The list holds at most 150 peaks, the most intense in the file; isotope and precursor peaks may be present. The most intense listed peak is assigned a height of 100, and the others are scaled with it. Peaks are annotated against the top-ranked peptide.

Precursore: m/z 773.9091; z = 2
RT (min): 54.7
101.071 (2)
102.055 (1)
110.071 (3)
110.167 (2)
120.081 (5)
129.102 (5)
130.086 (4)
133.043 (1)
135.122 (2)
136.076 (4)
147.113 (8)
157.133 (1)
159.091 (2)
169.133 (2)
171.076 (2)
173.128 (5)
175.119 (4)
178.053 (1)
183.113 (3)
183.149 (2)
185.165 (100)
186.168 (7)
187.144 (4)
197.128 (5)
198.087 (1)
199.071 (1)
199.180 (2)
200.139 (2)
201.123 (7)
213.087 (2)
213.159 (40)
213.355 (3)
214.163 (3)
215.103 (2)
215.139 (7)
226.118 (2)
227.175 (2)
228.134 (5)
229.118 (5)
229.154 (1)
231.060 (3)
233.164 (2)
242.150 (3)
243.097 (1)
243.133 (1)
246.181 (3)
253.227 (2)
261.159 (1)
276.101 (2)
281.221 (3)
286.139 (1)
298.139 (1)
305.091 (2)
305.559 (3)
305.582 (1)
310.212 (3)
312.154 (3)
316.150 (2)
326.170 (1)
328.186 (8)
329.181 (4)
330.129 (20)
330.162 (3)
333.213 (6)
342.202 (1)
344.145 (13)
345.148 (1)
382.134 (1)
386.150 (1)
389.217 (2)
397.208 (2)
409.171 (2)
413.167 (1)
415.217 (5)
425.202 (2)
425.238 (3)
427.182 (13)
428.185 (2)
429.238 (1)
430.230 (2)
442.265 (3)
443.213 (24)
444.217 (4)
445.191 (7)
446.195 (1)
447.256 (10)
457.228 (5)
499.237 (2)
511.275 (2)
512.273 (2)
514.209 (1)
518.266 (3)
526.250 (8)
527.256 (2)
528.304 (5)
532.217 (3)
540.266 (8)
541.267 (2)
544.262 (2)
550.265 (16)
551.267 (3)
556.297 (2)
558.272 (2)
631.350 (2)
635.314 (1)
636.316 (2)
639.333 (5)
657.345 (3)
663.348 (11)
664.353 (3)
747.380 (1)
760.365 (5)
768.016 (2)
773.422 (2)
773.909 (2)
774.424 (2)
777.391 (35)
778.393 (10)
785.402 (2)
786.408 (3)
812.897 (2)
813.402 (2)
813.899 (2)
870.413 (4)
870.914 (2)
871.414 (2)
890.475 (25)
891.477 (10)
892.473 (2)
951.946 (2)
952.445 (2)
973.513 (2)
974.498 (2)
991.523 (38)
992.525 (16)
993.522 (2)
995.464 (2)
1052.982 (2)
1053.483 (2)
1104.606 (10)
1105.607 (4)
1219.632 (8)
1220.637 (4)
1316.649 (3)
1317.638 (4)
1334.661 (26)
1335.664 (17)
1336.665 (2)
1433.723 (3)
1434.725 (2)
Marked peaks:
147.113 → y1 +K
246.181 → y2 +V
333.213 → y3 +S
447.256 → y4 +N
550.265 → y5 +C
663.348 → y6 +L
777.391 → y7 +N
890.475 → y8 +I
991.523 → y9 +T
1104.606 → y10 +L
1219.632 → y11 +D
1334.661 → y12 +D
1433.723 → y13 +V
213.159 → b2 +IV
328.186 → b3 +D
443.213 → b4 +D
556.297 → b5 +L
657.345 → b6 +T
129.102 → y1-18
130.086 → y1-17
229.154 → y2-17
430.230 → y4-17
760.365 → y7-17
973.513 → y9-18
974.498 → y9-17
1316.649 → y12-18
1317.638 → y12-17
425.202 → b4-18
639.333 → b6-18
185.165 → a2
415.217 → a4
528.304 → a5
773.909 → prec(2+)
187.144 → LT-28 internal
197.128 → LT-18 internal
200.139 → IN-28 internal
201.123 → DL-28 internal
215.103 → VD internal
215.139 → LT internal
228.134 → IN internal
229.118 → DL internal
231.060 → DD internal
305.091 → CNS internal
312.154 → DLT-18 internal
329.181 → TIN internal
330.129 → VDD internal
330.162 → DLT internal
344.145 → DDL internal
442.265 → LTIN internal
445.191 → DDLT internal
186.168 → a2 13C
214.163 → b2 13C
345.148 → DDL internal 13C
444.217 → b4 13C
446.195 → DDLT internal 13C
551.267 → y5 13C
664.353 → y6 13C
774.424 → prec(2+) 13C
778.393 → y7 13C
891.477 → y8 13C
892.473 → y8 13C2
992.525 → y9 13C
993.522 → y9 13C2
1105.607 → y10 13C
1220.637 → y11 13C
1335.664 → y12 13C
1336.665 → y12 13C2
1434.725 → y13 13C
Top hit: IVDDLTINLCNSVK (prob. 0.99)
Formula: C66H115N17O23S; Monoisotopic mass: 1545.8072 Da; Precursor mass error: -2.3 ppm; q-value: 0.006; Protein match: Collagen alpha-1(XII) chain (Col12a1, Q60847); Residues: 1367-1380; Stretches of unproven order: none

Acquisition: The sample is from Mus musculus. Recorded for this sample: treatment: pulsed SILAC heavy lysine diet. The proteins were cleaved with trypsin. Fragmentation technique: HCD.